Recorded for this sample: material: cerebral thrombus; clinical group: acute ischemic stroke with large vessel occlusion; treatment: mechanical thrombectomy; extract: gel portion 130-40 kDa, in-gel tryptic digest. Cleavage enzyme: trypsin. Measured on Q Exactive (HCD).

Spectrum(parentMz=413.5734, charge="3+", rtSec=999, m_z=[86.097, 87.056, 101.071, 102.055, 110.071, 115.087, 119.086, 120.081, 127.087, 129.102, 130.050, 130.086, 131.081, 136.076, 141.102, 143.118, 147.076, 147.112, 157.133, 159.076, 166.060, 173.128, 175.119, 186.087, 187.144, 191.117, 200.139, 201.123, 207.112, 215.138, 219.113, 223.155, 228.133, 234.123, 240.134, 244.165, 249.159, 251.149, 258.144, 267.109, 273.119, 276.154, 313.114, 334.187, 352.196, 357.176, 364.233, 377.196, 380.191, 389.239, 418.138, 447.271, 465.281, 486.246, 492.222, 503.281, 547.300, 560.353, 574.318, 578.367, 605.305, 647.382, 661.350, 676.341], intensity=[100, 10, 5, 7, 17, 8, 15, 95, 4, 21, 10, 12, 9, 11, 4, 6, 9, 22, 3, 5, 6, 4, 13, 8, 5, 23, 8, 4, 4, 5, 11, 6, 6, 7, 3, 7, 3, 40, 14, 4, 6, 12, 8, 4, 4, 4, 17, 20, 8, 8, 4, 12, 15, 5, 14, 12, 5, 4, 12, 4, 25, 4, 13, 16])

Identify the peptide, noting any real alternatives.
1. LHLTLSANLEK (confidence 99%)

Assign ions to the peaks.
  86.097 Imm-L/I
  87.056 Imm-N
  102.055 Imm-E
  110.071 Imm-H
  129.102 y1-18
  130.086 y1-17
  131.081 SA-28 internal
  147.112 y1
  159.076 SA internal
  173.128 LS-28 internal
  186.087 AN internal
  187.144 LT-28 internal
  200.139 NL-28 internal
  201.123 LS internal
  215.138 LT internal
  223.155 a2
  228.133 NL internal
  251.149 b2
  258.144 y2-18
  273.119 SAN internal
  276.154 y2
  334.187 HLT-18 internal
  352.196 HLT internal
  357.176 NLE internal
  364.233 b3
  389.239 y3
  447.271 b4-18
  465.281 b4
  503.281 y4
  560.353 b5-18
  574.318 y5
  578.367 b5
  647.382 b6-18
  661.350 y6
Looks chimeric with: FALDMAR, charge 2, m/z 412.21; its peaks: y1 175.119, b2 219.113, y3 377.196, y4 492.222, y5 605.305, y6 676.341